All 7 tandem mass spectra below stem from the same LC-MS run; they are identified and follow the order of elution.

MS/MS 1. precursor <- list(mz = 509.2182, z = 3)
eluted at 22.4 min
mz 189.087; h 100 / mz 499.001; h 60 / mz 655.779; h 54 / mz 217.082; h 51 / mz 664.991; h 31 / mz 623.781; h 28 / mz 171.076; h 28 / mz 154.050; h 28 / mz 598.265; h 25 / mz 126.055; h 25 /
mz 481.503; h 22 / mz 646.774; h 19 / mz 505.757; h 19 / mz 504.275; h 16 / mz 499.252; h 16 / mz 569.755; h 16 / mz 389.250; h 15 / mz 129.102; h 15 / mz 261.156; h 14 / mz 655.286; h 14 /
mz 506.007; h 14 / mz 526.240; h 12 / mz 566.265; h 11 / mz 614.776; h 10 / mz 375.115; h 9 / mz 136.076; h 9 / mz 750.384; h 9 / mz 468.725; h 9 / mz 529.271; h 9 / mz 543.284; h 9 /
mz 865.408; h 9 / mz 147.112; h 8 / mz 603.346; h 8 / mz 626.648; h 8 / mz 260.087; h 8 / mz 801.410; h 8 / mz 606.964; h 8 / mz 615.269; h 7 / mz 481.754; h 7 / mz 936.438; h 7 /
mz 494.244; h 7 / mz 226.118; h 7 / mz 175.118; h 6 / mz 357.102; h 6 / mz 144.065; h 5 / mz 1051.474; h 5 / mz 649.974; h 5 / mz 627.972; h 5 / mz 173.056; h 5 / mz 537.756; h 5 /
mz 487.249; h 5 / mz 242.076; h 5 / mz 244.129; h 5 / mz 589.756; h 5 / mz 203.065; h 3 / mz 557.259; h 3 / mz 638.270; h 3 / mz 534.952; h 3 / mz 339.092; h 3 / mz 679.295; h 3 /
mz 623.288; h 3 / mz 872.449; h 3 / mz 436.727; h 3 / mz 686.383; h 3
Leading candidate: SENGSDADM(+15.99)VDKNK 99%
Formula: C58H96N18O28S | Calculated monoisotopic mass: 1524.6362 Da
Fragment assignments: 129.10 [y1-18], 147.11 [y1], 189.09 [a2], 217.08 [b2], 242.08 [internal GSD-18], 244.13 [y2-17], 260.09 [internal GSD], 261.16 [y2], 389.25 [y3], 436.73 [y8-64^2], 468.73 [y8^2], 487.25 [y4-17], 504.28 [y4], 526.24 [y9^2], 537.76 [y10-64^2], 566.27 [y11-64^2], 569.76 [y10^2], 589.76 [y11-17^2], 598.27 [y11^2], 603.35 [y5], 623.29 [y12-64^2], 646.77 [y12-17^2], 655.29 [y12^2], 686.38 [y6-64], 750.38 [y6], 801.41 [y7-64], 865.41 [y7], 872.45 [y8-64], 936.44 [y8], 1051.47 [y9]

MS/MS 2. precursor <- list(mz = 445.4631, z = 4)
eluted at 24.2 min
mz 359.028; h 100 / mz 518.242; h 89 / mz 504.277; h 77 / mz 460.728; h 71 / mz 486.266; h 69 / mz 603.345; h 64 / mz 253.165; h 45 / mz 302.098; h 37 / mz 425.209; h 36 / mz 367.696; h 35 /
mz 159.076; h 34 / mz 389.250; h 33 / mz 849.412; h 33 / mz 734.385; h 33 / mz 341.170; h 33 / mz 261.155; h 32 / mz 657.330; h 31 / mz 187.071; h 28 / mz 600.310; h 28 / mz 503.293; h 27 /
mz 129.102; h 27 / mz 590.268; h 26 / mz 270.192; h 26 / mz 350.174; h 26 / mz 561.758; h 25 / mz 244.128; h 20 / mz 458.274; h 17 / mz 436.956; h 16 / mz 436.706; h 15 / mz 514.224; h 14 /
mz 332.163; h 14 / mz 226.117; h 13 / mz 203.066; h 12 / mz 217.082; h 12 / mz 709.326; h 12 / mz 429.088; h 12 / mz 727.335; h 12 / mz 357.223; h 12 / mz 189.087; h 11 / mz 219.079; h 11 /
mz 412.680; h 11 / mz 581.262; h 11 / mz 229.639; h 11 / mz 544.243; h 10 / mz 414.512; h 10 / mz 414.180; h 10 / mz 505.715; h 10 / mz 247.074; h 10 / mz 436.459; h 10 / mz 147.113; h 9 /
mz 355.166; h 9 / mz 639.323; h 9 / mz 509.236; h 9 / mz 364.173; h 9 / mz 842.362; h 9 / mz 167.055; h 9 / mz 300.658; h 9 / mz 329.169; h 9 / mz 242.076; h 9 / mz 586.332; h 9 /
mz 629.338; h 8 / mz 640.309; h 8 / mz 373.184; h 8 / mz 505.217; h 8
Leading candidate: LRSENGSDADMVDKNK 99%
Formula: C70H119N23O29S | Calculated monoisotopic mass: 1777.8265 Da
Fragment assignments: 129.10 [y1-18], 147.11 [y1], 159.08 [internal DA-28], 187.07 [internal DA], 189.09 [internal SE-28], 203.07 [internal SD], 217.08 [internal SE], 219.08 [internal DM-28], 244.13 [y2-17], 247.07 [internal DM], 253.17 [b2-17], 261.16 [y2], 270.19 [b2], 300.66 [b5^2], 302.10 [internal DAD], 329.17 [b6^2], 357.22 [b3], 364.17 [b7-17^2], 367.70 [y6^2], 373.18 [internal RSE], 389.25 [y3], 425.21 [y7^2], 458.27 [a4], 460.73 [y8^2], 486.27 [b4], 504.28 [y4], 509.24 [y9-18^2], 514.22 [b10-18^2], 518.24 [y9^2], 561.76 [y10^2], 581.26 [y11-18^2], 590.27 [y11^2], 600.31 [b5], 603.35 [y5], 629.34 [a6], 639.32 [b6-18], 640.31 [b6-17], 657.33 [b6], 727.34 [b7-17], 734.39 [y6], 842.36 [b8-17], 849.41 [y7]

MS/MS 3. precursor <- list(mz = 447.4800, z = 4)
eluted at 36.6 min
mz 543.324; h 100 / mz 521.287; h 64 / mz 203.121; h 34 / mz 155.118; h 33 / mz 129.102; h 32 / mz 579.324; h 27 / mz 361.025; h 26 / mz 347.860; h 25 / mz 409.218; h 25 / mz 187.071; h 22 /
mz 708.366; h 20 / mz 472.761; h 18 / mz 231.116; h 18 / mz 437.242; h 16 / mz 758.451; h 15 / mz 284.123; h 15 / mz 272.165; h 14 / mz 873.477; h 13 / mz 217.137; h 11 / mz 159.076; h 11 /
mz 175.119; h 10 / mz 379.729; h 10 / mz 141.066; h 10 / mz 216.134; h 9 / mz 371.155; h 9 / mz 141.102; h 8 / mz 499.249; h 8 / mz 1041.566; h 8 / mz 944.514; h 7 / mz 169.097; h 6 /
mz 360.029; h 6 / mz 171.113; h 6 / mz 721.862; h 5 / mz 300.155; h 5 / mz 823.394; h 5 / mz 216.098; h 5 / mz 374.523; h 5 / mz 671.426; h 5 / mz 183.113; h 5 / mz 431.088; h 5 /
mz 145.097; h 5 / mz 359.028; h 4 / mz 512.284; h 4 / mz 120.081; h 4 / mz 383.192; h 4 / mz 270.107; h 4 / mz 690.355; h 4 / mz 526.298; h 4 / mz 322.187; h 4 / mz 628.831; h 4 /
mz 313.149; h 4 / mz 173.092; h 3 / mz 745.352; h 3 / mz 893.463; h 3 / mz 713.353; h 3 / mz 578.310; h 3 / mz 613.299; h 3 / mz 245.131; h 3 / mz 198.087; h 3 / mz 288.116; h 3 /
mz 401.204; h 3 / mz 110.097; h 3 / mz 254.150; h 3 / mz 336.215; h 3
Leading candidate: VMLGETNPADSKPGTIR as its M+1 isotope 90%
Formula: C75H128N22O26S | Calculated monoisotopic mass: 1784.9091 Da
Fragment assignments: 141.07 [internal GT-18], 141.10 [internal PA-28], 159.08 [internal GT], 169.10 [internal PA], 171.11 [internal LG], 175.12 [y1], 187.07 [internal GE], 198.09 [internal TN-18], 203.12 [a2], 216.10 [internal TN], 216.13 [internal SK], 217.14 [internal ML-28], 231.12 [b2], 245.13 [internal ML], 270.11 [internal GET-18], 272.17 [y5^2], 284.12 [internal PAD], 288.12 [internal GET], 300.16 [internal LGE], 313.15 [internal TNP], 336.22 [y6^2], 347.86 [y10^3], 371.16 [internal PADS], 379.73 [y7^2], 401.20 [internal LGET], 437.24 [y8^2], 472.76 [y9^2], 499.25 [internal PADSK], 512.28 [y10-18^2], 521.29 [y10^2], 526.30 [y5-17], 543.32 [y5], 578.31 [y11^2], 613.30 [b6-18], 628.83 [y12^2], 713.35 [y14-17^2], 721.86 [y14^2], 745.35 [b7], 758.45 [y7], 873.48 [y8], 893.46 [p^2], 944.51 [y9], 1041.57 [y10]

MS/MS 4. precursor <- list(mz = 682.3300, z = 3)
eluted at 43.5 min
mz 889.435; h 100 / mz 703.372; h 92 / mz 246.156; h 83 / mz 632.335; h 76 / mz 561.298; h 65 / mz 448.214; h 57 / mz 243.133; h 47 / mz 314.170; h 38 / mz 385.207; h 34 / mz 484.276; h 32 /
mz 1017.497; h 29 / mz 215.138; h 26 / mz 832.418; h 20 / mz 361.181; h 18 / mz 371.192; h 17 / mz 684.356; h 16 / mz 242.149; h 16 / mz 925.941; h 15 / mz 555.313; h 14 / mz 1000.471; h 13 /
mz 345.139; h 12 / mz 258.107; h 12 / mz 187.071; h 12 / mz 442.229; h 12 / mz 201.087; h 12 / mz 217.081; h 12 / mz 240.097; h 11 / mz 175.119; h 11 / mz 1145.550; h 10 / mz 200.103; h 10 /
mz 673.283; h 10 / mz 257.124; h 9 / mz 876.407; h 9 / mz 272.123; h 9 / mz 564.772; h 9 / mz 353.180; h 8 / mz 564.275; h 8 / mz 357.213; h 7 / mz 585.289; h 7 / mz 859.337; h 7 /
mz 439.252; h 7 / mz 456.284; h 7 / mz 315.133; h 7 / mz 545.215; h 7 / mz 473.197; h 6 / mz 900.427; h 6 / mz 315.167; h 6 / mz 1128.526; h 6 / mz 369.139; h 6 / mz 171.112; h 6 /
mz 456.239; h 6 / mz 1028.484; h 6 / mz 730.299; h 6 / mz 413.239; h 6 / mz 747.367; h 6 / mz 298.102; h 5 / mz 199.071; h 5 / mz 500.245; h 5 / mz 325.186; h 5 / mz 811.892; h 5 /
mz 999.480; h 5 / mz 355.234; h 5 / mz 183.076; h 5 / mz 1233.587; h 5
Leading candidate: LEAAVAQ(+0.98)SEQQGEAALSDAR 99%
Formula: C83H137N25O35 | Calculated monoisotopic mass: 2043.9709 Da
Fragment assignments: 171.11 [internal AV], 175.12 [y1], 183.08 [internal EA-18], 187.07 [internal GE], 199.07 [internal Q(+0.98)S-18], 201.09 [internal EA], 215.14 [a2], 217.08 [internal Q(+0.98)S], 240.10 [internal EQ-18], 242.15 [internal AAV], 243.13 [b2], 246.16 [y2], 257.12 [internal QQ], 258.11 [internal EQ], 272.12 [internal EAA], 314.17 [b3], 345.14 [internal SEQ], 357.21 [a4], 361.18 [y3], 371.19 [internal EAAV], 385.21 [b4], 448.21 [y4], 456.28 [a5], 473.20 [internal SEQQ], 484.28 [b5], 500.25 [y10-18^2], 555.31 [b6], 561.30 [y5], 564.28 [y11-18^2], 564.77 [y11-17^2], 632.34 [y6], 684.36 [b7], 703.37 [y7], 832.42 [y8], 889.44 [y9], 900.43 [b9], 999.48 [y10-18], 1000.47 [y10-17], 1017.50 [y10], 1028.48 [b10], 1128.53 [y11-17], 1145.55 [y11]

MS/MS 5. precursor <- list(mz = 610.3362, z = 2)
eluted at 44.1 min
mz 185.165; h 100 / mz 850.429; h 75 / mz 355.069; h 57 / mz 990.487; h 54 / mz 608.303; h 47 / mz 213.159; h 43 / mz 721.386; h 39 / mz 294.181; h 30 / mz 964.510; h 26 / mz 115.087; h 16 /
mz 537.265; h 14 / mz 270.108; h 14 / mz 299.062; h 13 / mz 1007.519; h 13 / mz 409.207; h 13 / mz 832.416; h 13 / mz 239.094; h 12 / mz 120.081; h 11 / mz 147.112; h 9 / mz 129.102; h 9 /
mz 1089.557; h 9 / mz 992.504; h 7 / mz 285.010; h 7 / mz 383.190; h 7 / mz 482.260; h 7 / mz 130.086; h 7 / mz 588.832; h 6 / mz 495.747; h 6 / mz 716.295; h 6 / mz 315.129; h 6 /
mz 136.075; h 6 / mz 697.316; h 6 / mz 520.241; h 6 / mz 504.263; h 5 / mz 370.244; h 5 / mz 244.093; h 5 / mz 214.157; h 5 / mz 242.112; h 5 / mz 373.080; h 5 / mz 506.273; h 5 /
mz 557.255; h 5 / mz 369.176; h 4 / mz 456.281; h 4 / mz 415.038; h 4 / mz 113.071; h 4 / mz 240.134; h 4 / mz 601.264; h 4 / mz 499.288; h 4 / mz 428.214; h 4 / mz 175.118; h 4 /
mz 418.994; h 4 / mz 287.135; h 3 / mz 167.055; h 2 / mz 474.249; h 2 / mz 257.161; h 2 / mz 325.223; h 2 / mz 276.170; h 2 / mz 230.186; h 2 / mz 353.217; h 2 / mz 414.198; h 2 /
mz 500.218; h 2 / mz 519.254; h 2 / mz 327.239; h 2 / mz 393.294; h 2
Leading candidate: LVR(+0.98)EIAQDFK 98%
Formula: C55H90N14O17 | Calculated monoisotopic mass: 1218.6608 Da
Fragment assignments: 120.08 [F immonium], 129.10 [y1-18], 130.09 [y1-17], 147.11 [y1], 185.17 [a2], 213.16 [b2], 244.09 [internal QD], 257.16 [internal VR(+0.98)], 276.17 [y2-18], 287.14 [internal R(+0.98)E], 294.18 [y2], 315.13 [internal AQD], 353.22 [b3-17], 370.24 [b3], 409.21 [y3], 428.21 [internal IAQD], 482.26 [b4-17], 495.75 [y8-17^2], 499.29 [b4], 504.26 [y8^2], 519.25 [y4-18], 520.24 [y4-17], 537.27 [y4], 608.30 [y5], 721.39 [y6], 832.42 [y7-18], 850.43 [y7], 990.49 [y8-17], 1007.52 [y8], 1089.56 [y9-17]

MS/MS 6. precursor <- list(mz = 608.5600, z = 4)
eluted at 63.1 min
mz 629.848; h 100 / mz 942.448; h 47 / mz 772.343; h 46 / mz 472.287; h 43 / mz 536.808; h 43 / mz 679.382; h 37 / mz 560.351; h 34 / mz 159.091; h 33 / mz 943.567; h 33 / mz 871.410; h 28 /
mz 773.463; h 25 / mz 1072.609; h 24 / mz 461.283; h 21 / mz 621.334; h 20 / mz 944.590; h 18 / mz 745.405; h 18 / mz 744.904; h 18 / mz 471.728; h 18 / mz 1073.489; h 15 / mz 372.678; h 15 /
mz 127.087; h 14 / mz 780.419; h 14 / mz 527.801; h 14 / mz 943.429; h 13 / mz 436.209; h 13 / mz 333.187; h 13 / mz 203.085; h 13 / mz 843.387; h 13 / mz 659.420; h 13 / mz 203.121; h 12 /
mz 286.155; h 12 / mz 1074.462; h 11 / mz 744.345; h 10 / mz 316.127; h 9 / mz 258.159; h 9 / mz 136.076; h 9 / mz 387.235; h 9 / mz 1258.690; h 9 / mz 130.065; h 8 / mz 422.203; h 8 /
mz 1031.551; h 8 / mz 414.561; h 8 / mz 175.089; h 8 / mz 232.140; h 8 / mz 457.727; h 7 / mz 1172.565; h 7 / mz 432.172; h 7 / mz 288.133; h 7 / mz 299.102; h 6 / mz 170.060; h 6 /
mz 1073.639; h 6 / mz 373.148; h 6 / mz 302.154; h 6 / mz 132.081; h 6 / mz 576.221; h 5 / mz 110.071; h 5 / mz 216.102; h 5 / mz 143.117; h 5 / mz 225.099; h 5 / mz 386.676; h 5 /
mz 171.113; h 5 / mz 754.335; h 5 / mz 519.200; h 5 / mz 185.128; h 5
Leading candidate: YMHSGPVVAMVWEGLNVVKTGR as its M+1 isotope 90%
Formula: C109H172N30O29S2 | Calculated monoisotopic mass: 2429.2348 Da
Fragment assignments: 110.07 [H immonium], 136.08 [Y immonium], 143.12 [internal VA-28], 159.09 [W immonium], 171.11 [internal VA], 175.09 [internal AM-28], 203.09 [internal AM], 225.10 [internal HS], 232.14 [y2], 258.16 [internal VW-28], 286.16 [internal VW], 288.13 [internal WE-28], 302.15 [internal VAM], 316.13 [internal WE], 333.19 [y3], 373.15 [internal WEG], 386.68 [b7^2], 387.24 [y7^2], 432.17 [b3], 436.21 [b8^2], 461.28 [y4], 471.73 [b9^2], 472.29 [y9^2], 519.20 [b4], 527.80 [y10-18^2], 536.81 [y10^2], 560.35 [y5], 576.22 [b5], 621.33 [y11-17^2], 629.85 [y11^2], 659.42 [y6], 679.38 [y12^2], 744.35 [b13^2], 744.90 [y13^2], 745.41 [y13^2 13C], 754.34 [b7-18], 772.34 [b7], 773.46 [y7], 780.42 [y14^2], 871.41 [b8], 942.45 [b9], 943.57 [y9], 1072.61 [y10], 1073.49 [b10], 1172.57 [b11], 1258.69 [y11]

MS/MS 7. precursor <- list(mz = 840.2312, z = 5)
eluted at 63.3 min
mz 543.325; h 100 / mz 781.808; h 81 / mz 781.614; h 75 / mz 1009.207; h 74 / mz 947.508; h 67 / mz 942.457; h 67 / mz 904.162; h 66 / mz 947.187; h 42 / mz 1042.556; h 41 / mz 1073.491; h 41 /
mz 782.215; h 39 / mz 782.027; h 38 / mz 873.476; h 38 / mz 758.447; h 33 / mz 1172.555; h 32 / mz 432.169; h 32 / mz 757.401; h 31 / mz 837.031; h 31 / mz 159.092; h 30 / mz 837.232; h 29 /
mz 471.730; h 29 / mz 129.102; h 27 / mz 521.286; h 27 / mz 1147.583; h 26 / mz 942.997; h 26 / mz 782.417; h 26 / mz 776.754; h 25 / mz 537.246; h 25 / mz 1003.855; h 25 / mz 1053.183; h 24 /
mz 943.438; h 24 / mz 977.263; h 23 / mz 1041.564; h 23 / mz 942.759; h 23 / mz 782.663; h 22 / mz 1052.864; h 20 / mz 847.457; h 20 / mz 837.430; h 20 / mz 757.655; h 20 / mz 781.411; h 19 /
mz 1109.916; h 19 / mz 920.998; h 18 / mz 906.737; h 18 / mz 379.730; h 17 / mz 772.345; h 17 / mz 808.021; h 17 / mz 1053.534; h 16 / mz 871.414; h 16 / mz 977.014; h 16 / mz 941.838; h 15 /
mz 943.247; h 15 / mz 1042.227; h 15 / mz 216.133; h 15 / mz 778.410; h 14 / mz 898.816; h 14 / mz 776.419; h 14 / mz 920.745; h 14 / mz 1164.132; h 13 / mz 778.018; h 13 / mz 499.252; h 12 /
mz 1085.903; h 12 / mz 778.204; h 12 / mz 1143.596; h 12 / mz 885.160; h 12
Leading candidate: YMHSGPVVAMVWEGLNVVKTGRVMLGETNPADSKPGTIR 90%
Formula: C184H298N52O54S3 | Calculated monoisotopic mass: 4196.1333 Da
Fragment assignments: 159.09 [W immonium], 216.13 [internal SK], 379.73 [y7^2], 432.17 [b3], 471.73 [b9^2], 499.25 [internal PADSK], 521.29 [y10^2], 537.25 [b10^2], 543.33 [y5], 758.45 [y7], 772.35 [b7], 776.42 [y22^3], 776.75 [y22^3 13C], 778.41 [y15^2], 781.41 [y37^5], 781.61 [y37^5 13C], 781.81 [y37^5 13C2], 847.46 [y24^3], 871.41 [b8], 873.48 [y8], 885.16 [y25^3], 904.16 [y26^3], 942.46 [b9], 947.19 [y27^3], 1009.21 [y28^3], 1041.56 [y10], 1042.23 [y29^3], 1042.56 [y29^3 13C], 1052.86 [b29^3], 1073.49 [b10], 1085.90 [y30^3], 1164.13 [y22^2], 1172.56 [b11]

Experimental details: Sample from Homo sapiens. Enzyme: trypsin. Which fragmentation method? HCD.